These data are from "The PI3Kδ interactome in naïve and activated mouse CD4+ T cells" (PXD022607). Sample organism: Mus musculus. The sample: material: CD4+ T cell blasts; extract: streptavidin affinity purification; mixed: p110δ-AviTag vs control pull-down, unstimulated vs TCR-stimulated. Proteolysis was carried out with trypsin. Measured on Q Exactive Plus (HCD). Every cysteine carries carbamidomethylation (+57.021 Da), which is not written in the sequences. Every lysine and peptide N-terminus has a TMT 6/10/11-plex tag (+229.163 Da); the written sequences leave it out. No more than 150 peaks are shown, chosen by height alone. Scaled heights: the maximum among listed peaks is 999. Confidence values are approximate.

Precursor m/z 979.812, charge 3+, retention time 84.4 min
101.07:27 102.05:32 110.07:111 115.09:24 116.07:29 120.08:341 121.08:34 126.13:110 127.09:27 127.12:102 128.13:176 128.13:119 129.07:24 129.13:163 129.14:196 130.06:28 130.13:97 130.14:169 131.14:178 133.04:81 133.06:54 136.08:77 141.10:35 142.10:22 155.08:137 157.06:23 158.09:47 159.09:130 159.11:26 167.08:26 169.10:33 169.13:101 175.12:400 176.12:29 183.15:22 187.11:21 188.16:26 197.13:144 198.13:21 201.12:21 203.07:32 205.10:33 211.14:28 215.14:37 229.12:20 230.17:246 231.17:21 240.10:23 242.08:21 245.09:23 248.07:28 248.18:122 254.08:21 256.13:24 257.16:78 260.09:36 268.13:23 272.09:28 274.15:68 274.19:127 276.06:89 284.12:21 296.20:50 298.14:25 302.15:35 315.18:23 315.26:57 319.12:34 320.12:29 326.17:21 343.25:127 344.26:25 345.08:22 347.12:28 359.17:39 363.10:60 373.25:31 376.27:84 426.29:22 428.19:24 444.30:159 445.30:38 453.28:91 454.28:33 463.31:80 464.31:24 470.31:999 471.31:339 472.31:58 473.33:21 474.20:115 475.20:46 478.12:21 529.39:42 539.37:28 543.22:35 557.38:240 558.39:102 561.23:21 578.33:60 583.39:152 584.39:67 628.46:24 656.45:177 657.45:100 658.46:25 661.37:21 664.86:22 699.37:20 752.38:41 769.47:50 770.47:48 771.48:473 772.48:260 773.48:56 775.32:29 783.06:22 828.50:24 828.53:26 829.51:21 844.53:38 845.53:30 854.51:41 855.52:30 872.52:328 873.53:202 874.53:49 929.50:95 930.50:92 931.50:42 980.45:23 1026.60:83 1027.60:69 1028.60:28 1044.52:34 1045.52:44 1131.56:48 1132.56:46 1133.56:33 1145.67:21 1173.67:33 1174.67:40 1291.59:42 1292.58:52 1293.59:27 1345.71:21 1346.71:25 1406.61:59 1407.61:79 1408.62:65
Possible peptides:
- LTLVDTPGFGDSVDCSDCWLPVVR, very high, 99%
Chemical formula: C126[13C]4H202N31[15N]O41S2; Theoretical neutral mass: 2936.4251 Da; Explained intensity: 86%; Cleavages seen: 20 of 23; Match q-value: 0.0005; Protein match: Septin-1 (Septin1, P42209); Location: 85-108; Organism: Mus musculus
Peaks accounted for: F immonium = 120.08, F immonium isotope = 121.08, tag reporter = 126.13, internal PG-28 = 127.09, tag reporter = 127.12, tag reporter = 128.13, tag reporter = 128.13, tag reporter = 129.13, tag reporter = 129.14, tag reporter = 130.13, tag reporter = 130.14, tag reporter = 131.14, C(cam) immonium = 133.04, internal PG = 155.08, y1-17 = 158.09, W immonium = 159.09, internal SV-28 = 159.11, internal SV-18 = 169.10, internal PV-28 = 169.13, y1 = 175.12, y1 isotope = 176.12, internal LP-28 = 183.15, internal SV = 187.11, internal PV = 197.13, internal PV isotope = 198.13, internal DS = 203.07, internal GF = 205.10, internal LP = 211.14, internal TL = 215.14, whole tag = 230.17, whole tag isotope = 231.17, internal GDS-18 = 242.08, internal CS = 248.07, internal TPG = 256.13, y2-17 = 257.16, internal GDS = 260.09, y2 = 274.19, internal DC = 276.06, internal PVV = 296.20, internal PGF = 302.15, a1 = 315.26, internal CW-28 = 319.12, internal FGD = 320.12, b1 = 343.25, b1 isotope = 344.26, internal DCS-18 = 345.08, internal CW = 347.12, internal PGFG = 359.17, internal DCS = 363.10, y3 = 373.25, b2-18 = 426.29, b2 = 444.30, b2 isotope = 445.30, y4-17 = 453.28, y4-17 isotope = 454.28, y4 = 470.31, y4 isotope = 471.31, y4 2nd isotope = 472.31, internal PGFGD = 474.20, internal PGFGD isotope = 475.20, internal DCSD = 478.12, a3 = 529.39, b3-18 = 539.37, b3 = 557.38, b3 isotope = 558.39, internal PGFGDS = 561.23, y5 = 583.39, y5 isotope = 584.39, a4 = 628.46, b4 = 656.45, b4 isotope = 657.45, b4 2nd isotope = 658.46, y6 = 769.47, y6 isotope = 770.47, b5 = 771.48, b5 isotope = 772.48, b5 2nd isotope = 773.48, a6 = 844.53, a6 isotope = 845.53, b6-18 = 854.51, b6-18 isotope = 855.52, b6 = 872.52, b6 isotope = 873.53, b6 2nd isotope = 874.53, y7 = 929.50, y7 isotope = 930.50, y7 2nd isotope = 931.50, b8 = 1026.60, b8 isotope = 1027.60, b8 2nd isotope = 1028.60, y8 = 1044.52, y8 isotope = 1045.52, y9 = 1131.56, y9 isotope = 1132.56, a9 = 1145.67, b9 = 1173.67, b9 isotope = 1174.67, y10 = 1291.59, y10 isotope = 1292.58, y10 2nd isotope = 1293.59, b11 = 1345.71, b11 isotope = 1346.71, y11 = 1406.61, y11 isotope = 1407.61, y11 2nd isotope = 1408.62